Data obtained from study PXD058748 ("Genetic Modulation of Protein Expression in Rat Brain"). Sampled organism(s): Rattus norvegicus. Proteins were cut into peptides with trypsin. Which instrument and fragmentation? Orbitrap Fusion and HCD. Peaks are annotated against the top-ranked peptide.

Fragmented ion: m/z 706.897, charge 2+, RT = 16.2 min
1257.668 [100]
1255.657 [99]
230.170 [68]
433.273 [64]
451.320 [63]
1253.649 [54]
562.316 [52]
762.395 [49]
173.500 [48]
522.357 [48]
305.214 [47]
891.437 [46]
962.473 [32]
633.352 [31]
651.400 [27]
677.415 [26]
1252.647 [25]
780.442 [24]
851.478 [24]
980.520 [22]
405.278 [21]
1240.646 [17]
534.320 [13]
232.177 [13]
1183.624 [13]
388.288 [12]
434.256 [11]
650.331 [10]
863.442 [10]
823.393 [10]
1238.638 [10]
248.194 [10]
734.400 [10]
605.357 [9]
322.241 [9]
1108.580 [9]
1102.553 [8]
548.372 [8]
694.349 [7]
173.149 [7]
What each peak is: 451.320 [y1]; 522.357 [y2]; 651.400 [y3]; 780.442 [y4]; 851.478 [y5]; 980.520 [y6]; 433.273 [b1]; 562.316 [b2]; 633.352 [b3]; 762.395 [b4]; 891.437 [b5]; 962.473 [b6]; 405.278 [a1]; 534.320 [a2]; 605.357 [a3]; 734.400 [a4]; 863.442 [a5]; 305.214 [whole tag]
Top candidate: [TMTpro]-QEAEEAK[TMTpro]
Estimated probability: 0.99
Elemental formula: C48[13C]14H103N11[15N]4O21
Monoisotopic mass: 1411.7804 Da
Bonds covered: 6 of 6
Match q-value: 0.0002
Protein match: Moesin (Msn, O35763)
Location: 394-400
Measured neutral mass: 1411.779 Da